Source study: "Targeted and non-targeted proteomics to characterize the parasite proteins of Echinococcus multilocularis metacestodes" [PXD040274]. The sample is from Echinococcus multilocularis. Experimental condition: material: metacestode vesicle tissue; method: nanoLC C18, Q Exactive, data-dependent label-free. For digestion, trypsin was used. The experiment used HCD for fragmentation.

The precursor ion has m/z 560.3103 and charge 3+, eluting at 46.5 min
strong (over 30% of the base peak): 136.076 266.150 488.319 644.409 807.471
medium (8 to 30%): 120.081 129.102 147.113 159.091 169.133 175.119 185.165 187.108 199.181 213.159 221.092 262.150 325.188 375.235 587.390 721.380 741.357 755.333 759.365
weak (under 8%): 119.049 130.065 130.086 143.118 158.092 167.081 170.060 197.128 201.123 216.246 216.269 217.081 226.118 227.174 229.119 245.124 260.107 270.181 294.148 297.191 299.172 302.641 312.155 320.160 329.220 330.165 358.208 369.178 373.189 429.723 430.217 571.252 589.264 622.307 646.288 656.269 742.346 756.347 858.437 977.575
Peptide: QMISELGIYGVLLSR [0.99]
PTMs: none; Chemical formula: C75H127N19O22S; Theoretical neutral mass: 1677.9124 Da; Error: -2.0 ppm; Intensity explained: 63%; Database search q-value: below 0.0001; Protein: Glutathione synthetase (EmuJ_000700600, A0A068YBB2); Measured neutral mass: 1677.909 Da; Order taken from the database: Q1-M2, S4-E5
Peak labels: 136.076 (imm Y); 644.409 (y6); 807.471 (y7); 488.319 (y4); 175.119 (y1); 375.235 (y3); 185.165 (int. VL-CO); 587.390 (y5); 262.150 (y2); 741.357 (b7-H2O); 759.365 (b7); 213.159 (int. VL); 221.092 (int. YG); 199.181 (int. LL-CO); 201.123 (int. IS); 245.124 (y2-NH3); 270.181 (int. GVL); 260.107 (b2); 742.346 (b7-NH3); 320.160 (int. YGV); 373.189 (b3); 158.092 (y1-NH3); 571.252 (b5-H2O); 977.575 (y9); 589.264 (b5); 227.174 (int. LL); 358.208 (y3-NH3); 312.155 (int. ISE-H2O); 217.081 (int. SE); 330.165 (int. ISE)